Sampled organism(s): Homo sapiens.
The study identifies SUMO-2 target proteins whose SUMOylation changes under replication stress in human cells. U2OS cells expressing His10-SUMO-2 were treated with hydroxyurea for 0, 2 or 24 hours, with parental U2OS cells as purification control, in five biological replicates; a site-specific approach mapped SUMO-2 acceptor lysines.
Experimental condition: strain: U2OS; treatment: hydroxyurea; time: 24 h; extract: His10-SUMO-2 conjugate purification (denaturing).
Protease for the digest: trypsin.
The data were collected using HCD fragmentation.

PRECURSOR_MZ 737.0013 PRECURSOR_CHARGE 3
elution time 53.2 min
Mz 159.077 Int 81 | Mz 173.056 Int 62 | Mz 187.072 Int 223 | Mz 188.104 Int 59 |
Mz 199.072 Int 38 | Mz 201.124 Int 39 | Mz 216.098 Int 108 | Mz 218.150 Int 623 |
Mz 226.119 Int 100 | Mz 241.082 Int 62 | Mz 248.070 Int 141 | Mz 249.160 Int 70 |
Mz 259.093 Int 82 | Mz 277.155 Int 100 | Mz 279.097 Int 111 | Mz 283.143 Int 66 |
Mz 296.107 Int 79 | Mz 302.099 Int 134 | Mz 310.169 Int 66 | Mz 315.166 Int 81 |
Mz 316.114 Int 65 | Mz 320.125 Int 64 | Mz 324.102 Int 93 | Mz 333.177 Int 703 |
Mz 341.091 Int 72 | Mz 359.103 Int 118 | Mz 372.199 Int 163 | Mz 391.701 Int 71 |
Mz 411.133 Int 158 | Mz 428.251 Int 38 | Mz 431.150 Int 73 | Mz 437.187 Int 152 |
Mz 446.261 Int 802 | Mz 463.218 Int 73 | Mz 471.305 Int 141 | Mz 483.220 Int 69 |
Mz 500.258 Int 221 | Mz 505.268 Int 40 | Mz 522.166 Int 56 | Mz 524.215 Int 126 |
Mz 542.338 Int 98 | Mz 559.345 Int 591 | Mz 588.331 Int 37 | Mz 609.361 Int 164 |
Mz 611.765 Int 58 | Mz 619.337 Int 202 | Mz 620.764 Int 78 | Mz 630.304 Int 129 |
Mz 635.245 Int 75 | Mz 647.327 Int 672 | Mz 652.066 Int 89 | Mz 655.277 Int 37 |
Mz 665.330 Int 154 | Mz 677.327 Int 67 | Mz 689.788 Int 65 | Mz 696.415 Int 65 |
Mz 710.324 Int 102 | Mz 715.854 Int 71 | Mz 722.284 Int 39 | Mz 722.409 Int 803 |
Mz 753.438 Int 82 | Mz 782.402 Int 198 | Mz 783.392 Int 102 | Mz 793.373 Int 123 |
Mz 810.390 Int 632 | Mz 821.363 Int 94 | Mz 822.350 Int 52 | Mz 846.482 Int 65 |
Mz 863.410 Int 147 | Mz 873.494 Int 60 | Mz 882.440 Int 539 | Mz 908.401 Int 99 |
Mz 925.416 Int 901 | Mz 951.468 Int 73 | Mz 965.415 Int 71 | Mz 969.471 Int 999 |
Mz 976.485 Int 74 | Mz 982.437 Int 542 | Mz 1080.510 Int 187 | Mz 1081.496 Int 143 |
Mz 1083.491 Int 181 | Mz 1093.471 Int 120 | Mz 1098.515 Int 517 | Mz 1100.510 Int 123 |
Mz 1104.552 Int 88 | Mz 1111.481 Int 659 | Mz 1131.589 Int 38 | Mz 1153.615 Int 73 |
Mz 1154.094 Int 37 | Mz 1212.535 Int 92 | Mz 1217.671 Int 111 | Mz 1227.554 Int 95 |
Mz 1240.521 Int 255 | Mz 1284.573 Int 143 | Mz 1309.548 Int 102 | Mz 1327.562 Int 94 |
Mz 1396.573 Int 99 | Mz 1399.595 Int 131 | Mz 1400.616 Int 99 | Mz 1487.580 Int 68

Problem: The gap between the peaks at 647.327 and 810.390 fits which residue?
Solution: Difference 163.063, in line with tyrosine (Y) (residue mass 163.063).

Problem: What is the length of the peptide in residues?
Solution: 18 amino acid residues.

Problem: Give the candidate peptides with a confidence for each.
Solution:
  NTRQFYDGEESC[Carbamidomethyl]YIIDAK (almost certain)

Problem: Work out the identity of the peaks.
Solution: y2 218.150 | y3 333.177 | y4 446.261 | y5 559.345 | y6 722.409 | y7 882.440 | y8 969.471 | y9 1098.515 | y10 1227.554 | y11 1284.573 | y12 1399.595 | b2 216.098 | b3 372.199 | b4 500.258 | b5 647.327 | b6 810.390 | b7 925.416 | b8 982.437 | b9 1111.481 | b10 1240.521 | b10^2 620.764 | b11 1327.562 | b12 1487.580 | y2-17 201.124 | y3-18 315.166 | y4-18 428.251 | y8-18 951.468 | y9-18 1080.510 | y9-17 1081.496 | b2-17 199.072 | b5-17 630.304 | b8-17 965.415 | b9-18 1093.471 | b10-18^2 611.765 | b11-18 1309.548 | b11-18^2 655.277 | a2 188.104 | a9 1083.491 | a10 1212.535 | int. GE-28 159.077 | int. DG 173.056 | int. GE 187.072 | int. EE-18 241.082 | int. SC[Carbamidomethyl] 248.070 | int. YI-28 249.160 | int. EE 259.093 | int. YI 277.155 | int. YD 279.097 | int. C[Carbamidomethyl]Y-28 296.107 | int. DGE 302.099 | int. GEE 316.114 | int. C[Carbamidomethyl]Y 324.102 | int. SC[Carbamidomethyl]Y 411.133 | int. C[Carbamidomethyl]YI 437.187 | int. YIID 505.268 | int. SC[Carbamidomethyl]YI 524.215